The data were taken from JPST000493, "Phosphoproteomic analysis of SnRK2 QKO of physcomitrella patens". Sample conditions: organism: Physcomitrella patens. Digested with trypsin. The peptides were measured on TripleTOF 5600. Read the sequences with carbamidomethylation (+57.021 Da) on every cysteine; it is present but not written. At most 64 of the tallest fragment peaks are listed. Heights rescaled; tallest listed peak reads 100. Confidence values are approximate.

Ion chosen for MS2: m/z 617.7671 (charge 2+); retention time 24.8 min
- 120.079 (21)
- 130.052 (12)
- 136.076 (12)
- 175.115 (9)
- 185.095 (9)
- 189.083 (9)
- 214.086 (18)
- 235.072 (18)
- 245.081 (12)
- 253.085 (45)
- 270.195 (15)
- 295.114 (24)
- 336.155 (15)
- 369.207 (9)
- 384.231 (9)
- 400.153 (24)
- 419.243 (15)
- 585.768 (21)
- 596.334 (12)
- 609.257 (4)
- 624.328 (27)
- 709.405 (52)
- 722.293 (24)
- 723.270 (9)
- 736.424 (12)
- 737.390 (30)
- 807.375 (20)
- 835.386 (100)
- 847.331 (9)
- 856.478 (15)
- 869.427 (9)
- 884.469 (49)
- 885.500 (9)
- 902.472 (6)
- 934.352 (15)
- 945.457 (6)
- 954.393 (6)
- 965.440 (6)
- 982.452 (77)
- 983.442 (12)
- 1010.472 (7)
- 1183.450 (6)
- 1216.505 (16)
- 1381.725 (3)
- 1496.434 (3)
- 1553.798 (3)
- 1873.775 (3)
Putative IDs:
#1 RLNS[Phospho]GNLFM[Oxidation]S (prob. 99%)
Modified residues: phosphorylation on S4 and oxidation on M9; Chemical formula: C48H80N15O19PS; Error: -1.4 ppm; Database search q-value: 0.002; Precursor neutral mass: 1233.520 Da; Stretches of unproven order: R1-L2, S4-N6, M9-S10
Assignments: 835.386: b7, 982.452: b8, 884.469: b8-H3PO4, 253.085: y2, 624.328: b6-H3PO4, 295.114: int(FM[Oxidation]), 400.153: y3, 722.293: b6, 120.079: imm. F, 585.768: precursor-CH4SO++, 235.072: y2-H2O, 270.195: b2, 336.155: y3-CH4SO, 369.207: b7-H3PO4++, 384.231: b3, 965.440: b8-NH3, 609.257: precursor-NH3++